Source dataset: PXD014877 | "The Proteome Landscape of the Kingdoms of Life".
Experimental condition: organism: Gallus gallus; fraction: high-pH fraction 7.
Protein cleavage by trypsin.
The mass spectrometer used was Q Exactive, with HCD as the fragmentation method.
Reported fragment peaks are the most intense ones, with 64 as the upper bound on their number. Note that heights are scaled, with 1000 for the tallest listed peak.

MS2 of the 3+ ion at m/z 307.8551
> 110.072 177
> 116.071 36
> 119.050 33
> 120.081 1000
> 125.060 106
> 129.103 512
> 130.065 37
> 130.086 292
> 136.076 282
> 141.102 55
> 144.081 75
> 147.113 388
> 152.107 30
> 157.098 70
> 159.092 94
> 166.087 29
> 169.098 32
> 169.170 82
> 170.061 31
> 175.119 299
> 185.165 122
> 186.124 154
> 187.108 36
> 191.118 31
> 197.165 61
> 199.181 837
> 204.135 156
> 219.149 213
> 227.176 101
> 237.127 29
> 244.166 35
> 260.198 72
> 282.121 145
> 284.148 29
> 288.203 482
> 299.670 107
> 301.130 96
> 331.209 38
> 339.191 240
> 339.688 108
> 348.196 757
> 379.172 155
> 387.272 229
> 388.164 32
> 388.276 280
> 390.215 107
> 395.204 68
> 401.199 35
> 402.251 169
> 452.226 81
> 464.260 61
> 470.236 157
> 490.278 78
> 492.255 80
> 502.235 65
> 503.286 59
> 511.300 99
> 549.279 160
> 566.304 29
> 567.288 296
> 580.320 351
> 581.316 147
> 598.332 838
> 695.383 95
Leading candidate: LLPSH(cam)LGK
Conf.: leaning
Precursor neutral mass: 920.543 Da
Identified fragments: 147.113 y1, 204.135 y2, 511.300 y4, 598.332 y5, 299.670 y5 2+, 695.383 y6, 348.196 y6 2+, 227.176 b2, 129.103 y1-H2O, 130.086 y1-NH3, 186.124 y2-H2O, 187.108 y2-NH3, 580.320 y5-H2O, 339.191 y6-H2O 2+, 199.181 a2, 282.121 int. SH(cam), 379.172 int. PSH(cam), 395.204 int. SH(cam)L, 452.226 int. SH(cam)LG, 492.255 int. LPSH(cam), 549.279 int. PSH(cam)LG, 110.072 imm(H)